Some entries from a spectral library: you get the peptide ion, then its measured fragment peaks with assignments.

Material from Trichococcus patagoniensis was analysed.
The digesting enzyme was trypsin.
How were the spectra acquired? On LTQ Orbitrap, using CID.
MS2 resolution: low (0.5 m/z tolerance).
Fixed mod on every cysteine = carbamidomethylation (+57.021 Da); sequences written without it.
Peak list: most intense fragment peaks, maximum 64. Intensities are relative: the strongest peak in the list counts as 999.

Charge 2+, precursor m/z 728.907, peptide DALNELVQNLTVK
[246.33, 79] (y(2))
[321.73, 170]
[347.14, 236] (y(3))
[438.81, 116]
[459.96, 90]
[483.23, 77]
[485.09, 147]
[486.04, 177]
[492.66, 156]
[501.32, 161]
[510.05, 139]
[513.80, 81]
[523.33, 416]
[532.22, 100]
[542.07, 425]
[543.08, 249]
[548.68, 91]
[555.99, 162]
[579.03, 169]
[580.98, 329]
[582.32, 153]
[594.07, 199]
[605.57, 109]
[621.02, 186]
[622.08, 664]
[635.90, 999] (y(11)^2)
[636.96, 341]
[638.02, 177]
[654.20, 430]
[656.18, 291] (b(6))
[670.67, 350]
[671.74, 391] (y(12)^2)
[682.23, 127]
[684.22, 326]
[685.81, 286]
[686.86, 129]
[692.05, 780]
[694.41, 240]
[696.46, 86]
[702.28, 468] (y(6))
[708.61, 346]
[710.63, 175]
[711.84, 695]
[719.18, 513]
[737.72, 184]
[754.93, 264]
[761.06, 189]
[763.04, 168]
[801.43, 563] (y(7))
[830.42, 153]
[866.03, 194]
[883.86, 233]
[914.75, 513] (y(8))
[930.99, 115]
[993.45, 554]
[997.21, 450] (b(9))
[1024.63, 151]
[1043.76, 295] (y(9))
[1093.54, 612]
[1110.49, 308] (b(10))
[1162.89, 77]
[1194.32, 258]
[1221.64, 291]
[1292.26, 114]
Confidence: high

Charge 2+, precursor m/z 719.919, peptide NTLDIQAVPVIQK
[275.14, 29] (y(2))
[387.86, 39]
[388.51, 33]
[426.10, 42] (b(4)-H2O)
[427.19, 66]
[442.72, 36]
[444.03, 49] (b(4))
[538.40, 53]
[539.26, 80] (b(5)-H2O)
[556.76, 173]
[557.41, 38]
[562.02, 30]
[584.21, 803] (y(5))
[604.22, 80]
[612.14, 33]
[625.24, 31]
[634.16, 35]
[641.61, 267]
[642.85, 30]
[655.22, 35]
[660.28, 37]
[667.19, 56] (b(6)-H2O)
[671.97, 47]
[676.36, 31]
[683.15, 271] (y(6))
[684.60, 76]
[685.34, 108] (b(6))
[696.11, 32]
[701.27, 86]
[702.24, 191]
[703.22, 45]
[703.90, 49]
[705.68, 30]
[707.57, 52]
[710.77, 56]
[729.83, 36]
[738.16, 48] (b(7)-H2O)
[739.08, 67]
[741.42, 38]
[754.24, 232] (y(7))
[755.74, 30]
[756.37, 79] (b(7))
[792.03, 30]
[797.44, 137]
[809.62, 36]
[816.22, 38]
[827.08, 38]
[837.18, 200] (b(8)-H2O)
[838.30, 242] (b(8)-NH3)
[841.78, 33]
[855.09, 999] (b(8))
[856.02, 43] (b(8) isotope)
[874.42, 37]
[882.21, 276] (y(8))
[887.86, 33]
[904.24, 30]
[957.31, 37]
[963.78, 39]
[965.73, 45]
[994.38, 45]
[995.55, 148] (y(9))
[1051.40, 112] (b(10))
[1110.47, 189] (y(10))
[1164.15, 125]
Confidence: high

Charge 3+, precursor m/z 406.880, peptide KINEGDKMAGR
[129.16, 89]
[217.65, 72]
[226.10, 27]
[281.76, 77] (y(5)^2)
[283.27, 34]
[298.60, 34]
[299.28, 36]
[303.25, 300] (y(3))
[311.88, 31]
[330.47, 56]
[339.12, 51]
[347.86, 38]
[357.04, 30]
[367.63, 321] (y(7)^2)
[375.69, 48]
[376.71, 33]
[383.88, 51]
[384.51, 50]
[385.98, 27]
[389.11, 110]
[390.05, 31]
[395.29, 519]
[397.45, 34]
[400.37, 33]
[401.36, 131]
[412.43, 39]
[423.50, 37]
[426.09, 43]
[432.30, 45] (y(8)^2)
[434.26, 380] (y(4))
[435.42, 36] (y(4) isotope)
[436.15, 28]
[440.32, 27]
[441.09, 74]
[445.78, 29]
[448.02, 34]
[449.91, 110] (b(8)-H2O^2)
[450.64, 55]
[467.81, 29]
[469.36, 62]
[480.63, 51]
[482.34, 27]
[486.27, 46]
[489.21, 407] (y(9)^2)
[489.82, 147]
[512.64, 38]
[515.35, 93]
[526.10, 35]
[537.51, 96]
[545.82, 999] (y(10)^2)
[546.71, 34]
[550.46, 55]
[551.46, 63]
[565.29, 73]
[583.90, 40]
[628.33, 92]
[629.52, 26]
[640.36, 67]
[641.20, 29]
[657.33, 71] (b(6))
[768.46, 52]
[769.58, 47]
[785.22, 65]
[988.62, 28]
Confidence: high

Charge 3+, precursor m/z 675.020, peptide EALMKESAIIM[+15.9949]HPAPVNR
[395.92, 28]
[472.50, 17]
[485.29, 57] (y(4))
[496.14, 23]
[527.10, 25]
[550.41, 22]
[551.53, 18]
[552.94, 17]
[556.51, 31]
[570.97, 21]
[582.74, 23]
[587.21, 35]
[588.27, 53]
[608.17, 80] (b(11)-H2O^2 or y(16)^3)
[609.25, 20]
[617.86, 18]
[625.09, 18]
[629.01, 40]
[631.28, 46]
[632.12, 67]
[639.55, 22]
[642.03, 20]
[643.09, 29]
[647.84, 326]
[653.60, 999] (y(6))
[654.72, 31] (y(6) isotope)
[655.90, 29]
[656.80, 47]
[660.14, 37]
[661.11, 48]
[662.07, 24]
[663.19, 107]
[664.95, 41]
[665.94, 22]
[684.35, 18]
[685.96, 17]
[688.19, 27]
[689.35, 36]
[693.81, 17]
[717.06, 54]
[725.81, 168]
[757.85, 24]
[758.59, 18]
[760.66, 19]
[765.45, 17]
[777.93, 19]
[782.00, 48]
[788.36, 19]
[790.19, 219] (y(14)^2 or y(7))
[823.41, 22]
[855.47, 58] (y(15)^2)
[861.15, 18]
[885.56, 22]
[898.03, 27]
[902.47, 23]
[925.15, 22]
[926.40, 17]
[937.37, 17]
[971.28, 27]
[988.51, 26]
[1086.20, 24]
[1215.18, 62]
[1233.42, 76] (b(11))
[1234.46, 39]
Confidence: fairly high